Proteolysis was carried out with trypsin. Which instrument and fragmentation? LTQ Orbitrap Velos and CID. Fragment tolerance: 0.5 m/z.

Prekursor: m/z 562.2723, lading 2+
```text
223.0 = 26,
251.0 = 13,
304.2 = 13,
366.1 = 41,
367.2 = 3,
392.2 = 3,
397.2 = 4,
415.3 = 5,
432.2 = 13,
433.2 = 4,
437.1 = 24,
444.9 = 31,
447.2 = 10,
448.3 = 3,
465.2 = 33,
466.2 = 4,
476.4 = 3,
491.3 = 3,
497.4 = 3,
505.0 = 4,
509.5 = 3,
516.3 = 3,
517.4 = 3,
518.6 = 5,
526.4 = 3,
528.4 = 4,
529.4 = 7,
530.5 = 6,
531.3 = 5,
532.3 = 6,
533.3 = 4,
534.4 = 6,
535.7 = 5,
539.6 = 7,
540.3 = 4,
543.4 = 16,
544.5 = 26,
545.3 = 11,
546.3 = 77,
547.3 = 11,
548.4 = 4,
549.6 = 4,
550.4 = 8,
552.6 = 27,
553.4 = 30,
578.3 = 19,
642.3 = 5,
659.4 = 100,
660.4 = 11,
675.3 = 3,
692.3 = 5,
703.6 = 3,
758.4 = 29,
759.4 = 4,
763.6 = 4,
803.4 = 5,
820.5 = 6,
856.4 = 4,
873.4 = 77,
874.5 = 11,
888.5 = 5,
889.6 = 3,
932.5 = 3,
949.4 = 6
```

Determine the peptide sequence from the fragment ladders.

The precursor at m/z 562.2723 with charge 2+ has a neutral mass of 1122.530 Da.

y series | from C-terminus | start H2O + H+ (19.018):
y2 304.2: +285.2 = a gap that could be E + R, or V + W
y3 432.2: +128.0 = K/Q
y4 546.3: +114.1 = N
y5 659.4: +113.1 = L/I
y6 758.4: +99.0 = V
y7 873.4: +115.0 = D
Remaining mass between the last y ion and MH+: 250.1 = a gap that could be C + F, or C + M(+15.99), or H + L/I, or S + Y

b ladder (N-terminus first), start = proton (1.007):
b2 251.0: +250.0 = a gap that could be C + F, or C + M(+15.99), or H + L/I, or S + Y
b3 366.1: +115.1 = D
b4 465.2: +99.1 = V
b5 578.3: +113.1 = L/I
b6 692.3: +114.0 = N
b7 820.5: +128.2 = K/Q
b8 949.4: +128.9 = E
Delta mass, final b ion to full peptide (MH+ minus water): 156.1 = R

These steps get as far as (250.0 Da)DVLN(K/Q)ER, leaving the gaps open. L is written for L/I.

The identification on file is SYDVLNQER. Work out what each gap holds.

250.0 = SY (calculated 250.095)
Whole peptide: calculated 1122.531 Da, measured 1122.530.

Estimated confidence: firm, 99%
Fragment ions:
- 223.0: a(2)
- 251.0: b(2)
- 304.2: y(2)
- 366.1: b(3)
- 367.2: b(3) M+1
- 415.3: y(3)-NH3
- 432.2: y(3)
- 433.2: y(3) M+1
- 437.1: y(7)²⁺ or a(4)
- 447.2: b(4)-H2O
- 448.3: b(4)-H2O M+1
- 465.2: b(4)
- 466.2: b(4) M+1
- 546.3: y(4)
- 547.3: y(4) M+1
- 553.4: precursor-H2O²⁺
- 578.3: b(5)
- 642.3: y(5)-NH3
- 659.4: y(5)
- 660.4: y(5) M+1
- 675.3: b(6)-NH3
- 692.3: b(6)
- 758.4: y(6)
- 759.4: y(6) M+1
- 803.4: b(7)-NH3
- 820.5: b(7)
- 856.4: y(7)-NH3
- 873.4: y(7)
- 874.5: y(7) M+1
- 932.5: b(8)-NH3
- 949.4: b(8)